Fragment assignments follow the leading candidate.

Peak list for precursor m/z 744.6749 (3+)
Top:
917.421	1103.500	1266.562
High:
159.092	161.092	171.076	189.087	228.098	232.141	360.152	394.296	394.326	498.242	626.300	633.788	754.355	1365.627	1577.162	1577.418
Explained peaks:
y2 +GR	232.141
y4 +HE	498.242
y5 +Q	626.300
y6 +Q	754.355
y7 +Y	917.421
y8 +W	1103.500
y9 +Y	1266.562
y9^2	633.788
y10 +V	1365.627
b2 +ST	189.087
b4 +GN	360.152
b2-H2O	171.076
b3-H2O	228.098
a2	161.092
imm(W)	159.092
Match: STGNIGSSYVYWYQQHEGR, high
Modified residues: none
Cleavages seen: 10 of 18
Measured neutral mass: 2231.003 Da

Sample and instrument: Sample origin: Rattus norvegicus. Recorded for this sample: method: nanoLC-MS/MS, data-dependent acquisition, label-free. The protein sample was treated with trypsin for digestion.